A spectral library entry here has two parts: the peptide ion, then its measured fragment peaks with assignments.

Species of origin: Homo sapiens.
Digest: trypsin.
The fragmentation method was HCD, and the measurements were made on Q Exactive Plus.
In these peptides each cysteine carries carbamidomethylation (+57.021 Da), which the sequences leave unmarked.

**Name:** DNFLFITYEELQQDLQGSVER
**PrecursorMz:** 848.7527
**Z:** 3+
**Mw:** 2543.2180
#m/z  I(rel)  ion
175.119  61.67  y1
183.149  33.57
185.056  10.77
185.092  32.50
185.128  13.09
185.164  15.64
187.144  31.93
197.129  12.05
199.180  14.15
200.103  13.39
200.139  9.31
201.123  42.24
211.144  30.22
212.103  9.20
213.087  27.56
215.139  33.79
217.082  9.31
225.123  10.35
227.175  14.36
228.135  10.51
229.118  27.69
230.077  100.00  b2
233.165  28.12
237.123  11.13  y4-NH3^2
240.098  9.32
240.134  8.50
242.150  14.90
243.133  13.51
244.092  10.40
254.149  10.90
258.145  8.84
259.091  11.79
261.158  27.69
265.117  12.32
282.181  8.63
283.143  28.59
288.203  8.43
292.129  10.22
304.161  13.98  y2
310.139  26.66
311.138  10.20
322.187  11.57
353.219  10.16
372.178  9.00  internal EEL
377.145  72.80  b3
422.156  10.60  internal YEE
424.227  10.88
445.207  11.56
473.202  8.48  b4-NH3
490.231  41.67  b4
495.265  11.83
496.277  26.51
505.252  9.65
507.258  10.74  y9-H2O^2
547.283  91.75  y5
558.297  9.15
565.296  15.60
571.291  10.61  y10-H2O^2
610.365  9.52
633.314  8.33
637.300  26.00  b5
648.386  8.28
664.369  11.63
675.340  39.67  y6
676.355  11.91
726.831  9.12
742.387  29.52
748.391  11.94
759.624  14.27
761.481  9.12
784.335  9.03
788.421  35.30  y7
834.425  8.46
838.404  8.56  y14-H2O^2
851.425  9.00  b7
860.418  8.80
903.443  44.80  y8
904.458  12.68
933.548  14.67
954.463  10.60  y16^2
1002.479  9.39
1014.488  9.95  b8
1030.581  27.37
1031.517  59.86  y9
1032.543  11.43
1050.567  8.27
1092.004  10.05
1105.545  10.75
1129.618  12.63
1130.663  48.66
1135.515  9.75
1142.540  11.11  y10-NH3
1156.606  8.69
1159.570  37.21  y10
1200.698  12.13
1201.689  37.30
1260.792  12.38
1272.717  45.68
1282.587  10.70
1482.857  25.32
Probability: 99%

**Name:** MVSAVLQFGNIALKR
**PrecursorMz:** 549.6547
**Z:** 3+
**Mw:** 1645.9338
#m/z  I(rel)  ion
120.081  35.55  immonium F
128.107  2.93
129.102  14.20
130.065  2.29
130.086  4.90
131.082  4.94  internal SA-CO
131.118  4.82
136.076  26.44
141.102  1.25
143.118  4.88  internal AV-CO
144.594  2.79
147.113  9.94
155.081  2.52
158.100  35.86
159.076  13.32  internal SA
159.092  8.00
169.098  2.50  internal VS-H2O
169.134  2.17
171.113  5.31  internal AV
173.128  4.63
175.119  18.42  y1
183.113  2.07
183.149  2.78
185.165  7.97  internal VL-CO
187.108  3.27  internal VS
191.118  2.40
197.128  1.25
199.144  1.27
199.181  3.27
200.139  1.99  y3-NH3^2
201.124  5.18
203.121  100.00  a2
205.117  2.09
207.114  3.82
211.144  1.97
213.124  9.11
213.159  6.00  internal VL
214.101  2.14
215.139  2.42
219.113  2.10
221.089  1.24
225.124  3.93
227.174  1.57
228.135  2.40  internal NI
231.116  20.72  b2
233.165  11.79
234.145  3.44
239.096  4.04
240.134  6.12  internal VSA-H2O
242.150  11.49  internal LQ
243.134  3.26
245.076  2.54
248.139  2.05
258.145  38.45  internal VSA
260.197  2.91
261.160  5.13
268.165  2.24
271.129  2.13
291.167  2.66
300.138  2.77  b3-H2O
303.215  4.22  y2
318.147  3.58  b3
329.218  2.04
336.165  2.17
341.220  3.03  internal VLQ
353.218  1.24
357.215  1.27  internal VSAV
371.175  3.79  b4-H2O
371.229  7.05  internal SAVL
378.178  3.89
389.185  2.63  b4
416.300  4.76  y3
459.780  3.41  y8^2
487.335  10.36  y4
503.290  2.77
506.287  1.31
514.803  7.72
515.299  11.26  y9-NH3^2
523.808  5.25  y9^2
562.833  3.80
580.351  10.66  y10^2
600.419  3.49  y5
602.354  1.30
629.881  4.46  y11^2
636.786  2.19
665.404  3.34  y12^2
708.920  11.07  y13^2
709.420  11.40  y13^2 M+1
714.466  3.76  y6
715.454  2.68
754.458  2.50  y7-NH3
758.459  2.21  y14^2
771.484  27.20  y7
837.377  3.46
901.522  2.90  y8-NH3
918.553  38.09  y8
984.449  1.26
1029.592  6.01  y9-NH3
1046.610  25.66  y9
1159.696  14.04  y10
Probability: 99%

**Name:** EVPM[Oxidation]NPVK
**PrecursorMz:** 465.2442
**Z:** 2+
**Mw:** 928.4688
#m/z  I(rel)  ion
70.066  79.39  immonium P
72.081  39.31  immonium V
74.061  5.72
84.045  10.94  immonium E-H2O
84.081  22.05  immonium K-NH3
86.061  4.41
86.097  100.00
87.056  3.63  immonium N
88.040  3.18
101.071  9.55
102.055  10.83  a1
104.053  2.44  immonium M
110.072  18.74
112.112  7.75
116.071  2.37
120.081  37.40
128.107  5.11
129.102  26.81  y1-H2O
130.065  2.70
130.086  20.06  y1-NH3
136.076  28.22
141.102  2.13
143.118  2.96
147.113  37.16  y1
152.082  15.48
154.097  2.58
158.093  3.46
159.092  10.77
162.091  17.55
162.103  5.19
169.133  14.39
170.060  2.88
173.129  4.52
175.119  14.97
176.070  2.38
178.086  4.74
183.113  16.06
183.149  16.44
185.107  3.05
187.144  2.53
190.097  4.01
197.128  12.61
199.181  4.16
201.123  38.72  a2
205.097  3.11
210.087  8.75
211.108  3.88  b2-H2O
211.144  11.57
215.139  2.89
217.134  2.55
221.103  3.27
226.155  2.66
227.103  2.45
229.118  6.10  b2
233.164  2.47
241.155  7.17
244.166  21.77
245.128  3.88
246.181  5.88  y2
249.123  95.51
265.166  2.62
277.118  24.22
283.143  5.83
298.191  4.09
308.161  2.89  b3-H2O
310.212  8.01
311.139  6.54
325.155  2.91
343.234  48.61  y3
344.196  3.16
350.723  27.08
362.025  2.23
391.234  8.51
408.192  3.59
418.242  2.88
421.725  2.24
429.286  2.74
440.181  12.93
442.277  2.31
457.283  4.95
490.302  21.61
514.297  7.35
522.304  3.18
546.305  3.35
547.283  3.92
587.298  8.72
588.293  3.79
603.386  7.20
605.339  2.22
606.339  3.22
637.330  8.37
645.413  3.80
653.366  14.92
658.385  2.39
659.386  4.55
660.399  3.37
694.355  2.63
700.450  11.57
750.412  3.66
816.415  2.11
Probability: 98%

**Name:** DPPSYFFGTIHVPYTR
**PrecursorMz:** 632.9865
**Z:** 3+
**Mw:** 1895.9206
#m/z  I(rel)  ion
136.076  26.56  immonium Y
143.118  30.91
147.113  10.76
157.097  6.48
157.134  5.00
159.092  8.54
167.082  15.44
169.134  65.23
170.092  6.02
171.076  7.81
175.119  20.48  y1
185.092  100.00  a2
185.127  8.34
185.165  5.73
193.097  9.23
196.060  10.08
197.128  8.64
199.180  4.72
200.139  5.22
201.124  10.89
213.087  26.15  b2
215.139  19.30
217.137  75.05
218.149  4.83
221.092  19.75
223.108  4.79
228.135  4.67
229.117  6.77
235.107  10.83
243.134  21.63
245.132  56.20
251.102  4.91
256.129  12.95
263.103  9.55
275.140  4.66
276.167  7.17  y2
283.143  5.09
284.162  7.18
310.140  5.48  b3
320.161  28.86
323.172  13.07
327.167  9.81
330.145  9.28  internal PSY-H2O
348.156  11.27  internal PSY
355.234  6.25
358.217  6.27
374.172  4.64
377.146  12.23
383.232  5.06
386.708  6.70  y6^2
390.203  7.24
417.251  7.81
445.279  4.91
456.208  5.95
467.229  6.27
495.222  5.71  internal PSYF
532.309  17.25
536.283  63.67  y4
574.281  5.28
595.819  6.74  y10^2
631.378  14.18
635.352  17.55  y5
637.370  5.44
669.357  9.47  y11^2
690.353  9.80
696.394  9.31
697.309  13.61
698.315  14.94
750.885  6.71  y12^2
751.388  7.10  y12^2 M+1
772.409  24.93  y6
773.422  25.88
774.432  34.69
778.446  35.99
794.391  5.68
794.904  8.36
803.437  7.19
809.482  5.25
810.390  9.94
811.400  15.22
833.489  49.37
842.927  13.12  y14^2
885.495  8.07  y7
907.487  28.56
938.516  4.99
946.580  6.77
980.494  10.19
981.505  17.55
986.549  6.29  y8
1009.556  4.66
1013.589  5.09
1020.572  37.72
1043.563  20.89  y9
1050.505  6.37
1093.549  6.51
1094.557  16.38
1149.573  4.98
1151.610  5.48
1190.632  15.95  y10
1337.699  6.77  y11
Probability: 99%